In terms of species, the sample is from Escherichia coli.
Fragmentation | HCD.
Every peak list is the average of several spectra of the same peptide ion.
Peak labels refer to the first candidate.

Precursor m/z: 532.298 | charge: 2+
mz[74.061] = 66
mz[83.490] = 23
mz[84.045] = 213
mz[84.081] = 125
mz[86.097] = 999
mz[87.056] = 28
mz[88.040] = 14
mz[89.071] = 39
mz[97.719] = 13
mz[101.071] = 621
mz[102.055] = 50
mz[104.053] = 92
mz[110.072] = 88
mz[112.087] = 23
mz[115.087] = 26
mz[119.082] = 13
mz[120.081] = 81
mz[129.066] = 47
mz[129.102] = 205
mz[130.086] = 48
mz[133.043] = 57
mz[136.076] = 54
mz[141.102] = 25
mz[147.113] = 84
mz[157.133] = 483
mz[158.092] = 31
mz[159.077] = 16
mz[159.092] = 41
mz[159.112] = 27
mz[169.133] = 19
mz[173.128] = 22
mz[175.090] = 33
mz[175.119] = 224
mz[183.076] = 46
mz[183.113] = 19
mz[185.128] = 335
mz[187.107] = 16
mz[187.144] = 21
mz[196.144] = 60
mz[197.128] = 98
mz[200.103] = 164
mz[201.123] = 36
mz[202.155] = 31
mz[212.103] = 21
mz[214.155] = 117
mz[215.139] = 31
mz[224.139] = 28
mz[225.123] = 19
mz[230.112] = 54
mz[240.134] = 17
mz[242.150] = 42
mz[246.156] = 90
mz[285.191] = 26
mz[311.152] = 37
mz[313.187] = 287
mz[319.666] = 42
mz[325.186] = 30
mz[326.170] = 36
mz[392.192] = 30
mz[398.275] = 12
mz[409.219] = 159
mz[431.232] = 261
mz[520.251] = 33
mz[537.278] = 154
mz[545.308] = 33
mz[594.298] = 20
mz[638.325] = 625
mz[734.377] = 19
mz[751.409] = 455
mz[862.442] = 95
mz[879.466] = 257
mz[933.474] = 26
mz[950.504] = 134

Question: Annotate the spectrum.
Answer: imm. T 74.06, imm. Q-NH3 84.05, imm. L/I 86.10, imm. Q 101.07, imm. R-NH3 112.09, imm. Y 136.08, a2 157.13, y1-NH3 158.09, y1 175.12, b2 185.13, int IT-CO 187.14, int IT-H2O 197.13, int AQ 200.10, int TQ-H2O 212.10, int QI-CO 214.16, int IT 215.14, int TQ 230.11, int QI 242.15, y2 246.16, a3 285.19, y5-NH3 2+ 311.15, b3 313.19, y5 2+ 319.67, y3-NH3 392.19, y3 409.22, y7-H2O 2+ 431.23, y4-NH3 520.25, y4 537.28, y5 638.33, y6-NH3 734.38, y6 751.41, y7-NH3 862.44, y7 879.47, y8-NH3 933.47, y8 950.50

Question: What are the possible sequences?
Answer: LAQITQYAR (high)

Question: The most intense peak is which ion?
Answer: Ion: imm. L/I. m/z: 86.097. Corresponds to the immonium ion of leucine or isoleucine.